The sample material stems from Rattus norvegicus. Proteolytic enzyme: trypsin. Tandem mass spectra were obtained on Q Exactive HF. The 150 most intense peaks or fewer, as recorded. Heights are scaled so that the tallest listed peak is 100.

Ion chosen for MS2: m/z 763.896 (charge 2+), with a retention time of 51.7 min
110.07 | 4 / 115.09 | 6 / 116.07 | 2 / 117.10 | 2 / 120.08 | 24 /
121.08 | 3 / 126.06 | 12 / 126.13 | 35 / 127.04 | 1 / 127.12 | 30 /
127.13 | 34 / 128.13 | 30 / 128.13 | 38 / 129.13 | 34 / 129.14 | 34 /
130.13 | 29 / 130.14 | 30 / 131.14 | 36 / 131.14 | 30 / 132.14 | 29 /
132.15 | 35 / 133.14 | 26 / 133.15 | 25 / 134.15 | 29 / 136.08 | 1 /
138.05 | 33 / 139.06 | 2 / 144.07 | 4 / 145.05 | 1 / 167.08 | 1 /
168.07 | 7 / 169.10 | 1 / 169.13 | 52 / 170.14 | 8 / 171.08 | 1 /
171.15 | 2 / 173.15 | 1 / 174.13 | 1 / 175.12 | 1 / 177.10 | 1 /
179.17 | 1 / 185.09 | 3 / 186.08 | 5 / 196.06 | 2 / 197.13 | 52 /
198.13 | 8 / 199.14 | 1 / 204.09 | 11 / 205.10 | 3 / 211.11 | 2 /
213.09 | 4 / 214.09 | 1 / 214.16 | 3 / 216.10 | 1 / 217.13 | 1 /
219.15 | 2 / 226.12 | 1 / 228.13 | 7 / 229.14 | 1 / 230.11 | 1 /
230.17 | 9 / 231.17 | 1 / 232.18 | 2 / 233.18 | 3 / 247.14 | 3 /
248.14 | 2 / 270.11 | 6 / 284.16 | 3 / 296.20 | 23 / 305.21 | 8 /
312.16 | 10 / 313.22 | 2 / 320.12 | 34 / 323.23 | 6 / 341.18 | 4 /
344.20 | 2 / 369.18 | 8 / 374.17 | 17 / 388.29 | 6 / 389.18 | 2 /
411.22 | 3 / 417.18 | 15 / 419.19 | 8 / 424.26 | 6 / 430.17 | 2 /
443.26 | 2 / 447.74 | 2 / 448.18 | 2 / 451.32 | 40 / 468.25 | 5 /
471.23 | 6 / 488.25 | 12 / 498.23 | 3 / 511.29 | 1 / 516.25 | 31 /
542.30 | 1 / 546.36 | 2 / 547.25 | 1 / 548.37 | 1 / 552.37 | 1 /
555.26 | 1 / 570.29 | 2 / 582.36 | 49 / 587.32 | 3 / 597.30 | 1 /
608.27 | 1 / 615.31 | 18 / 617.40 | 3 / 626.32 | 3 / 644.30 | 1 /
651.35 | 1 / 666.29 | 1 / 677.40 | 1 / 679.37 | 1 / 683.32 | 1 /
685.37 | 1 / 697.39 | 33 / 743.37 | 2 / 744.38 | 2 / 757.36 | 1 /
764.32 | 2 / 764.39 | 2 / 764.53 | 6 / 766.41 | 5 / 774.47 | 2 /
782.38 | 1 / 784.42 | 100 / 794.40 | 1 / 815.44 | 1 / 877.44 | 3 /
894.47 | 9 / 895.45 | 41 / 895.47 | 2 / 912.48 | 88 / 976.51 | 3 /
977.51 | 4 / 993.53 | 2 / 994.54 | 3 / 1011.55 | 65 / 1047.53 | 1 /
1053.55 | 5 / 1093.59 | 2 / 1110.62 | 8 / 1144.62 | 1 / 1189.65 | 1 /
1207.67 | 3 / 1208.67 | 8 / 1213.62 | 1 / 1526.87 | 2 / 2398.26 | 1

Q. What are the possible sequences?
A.
#1 FGDPVVQSDMK[+304.2071] (very strong, 99%)

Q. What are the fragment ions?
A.
451.32  y1
582.36  y2
697.39  y3
784.42  y4
912.48  y5
1011.55  y6
1110.62  y7
1207.67  y8
205.10  b2
320.12  b3
417.18  b4
516.25  b5
615.31  b6
743.37  b7
679.37  y3-H2O
766.41  y4-H2O
894.47  y5-H2O
895.45  y5-NH3
447.74  y5-H2O++
993.53  y6-H2O
1093.59  y7-NH3
1189.65  y8-H2O
498.23  b5-H2O
597.30  b6-H2O
177.10  a2
389.18  a4
488.25  a5
587.32  a6
169.13  PV-CO internal
171.15  VV-CO internal
185.09  DP-CO internal
197.13  PV internal
199.14  VV internal
213.09  DP internal
216.10  QS internal
228.13  VQ internal
270.11  GDP internal
296.20  PVV internal
312.16  DPV internal
369.18  GDPV internal
411.22  DPVV internal
424.26  PVVQ internal
511.29  PVVQS internal
626.32  PVVQSD internal
120.08  immonium F
305.21  cleaved tag
126.13  reporter ion
127.12  reporter ion
127.13  reporter ion
128.13  reporter ion
128.13  reporter ion
129.13  reporter ion
129.14  reporter ion
130.13  reporter ion
130.14  reporter ion
131.14  reporter ion
131.14  reporter ion
132.14  reporter ion
132.15  reporter ion
133.14  reporter ion
133.15  reporter ion
134.15  reporter ion
121.08  immonium F M+1
170.14  PV-CO internal M+1
198.13  PV internal M+1
214.09  DP internal M+1
229.14  VQ internal M+1
895.47  y5-H2O M+1

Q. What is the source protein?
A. Heat shock 70 kDa protein 1B (Hspa1b, P0DMW1), residues 78 to 88.

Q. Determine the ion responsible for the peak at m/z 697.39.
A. m/z 697.39 is identified as y3, representing the last 3 residues (DMK), charge 1+.

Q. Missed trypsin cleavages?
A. No missed sites.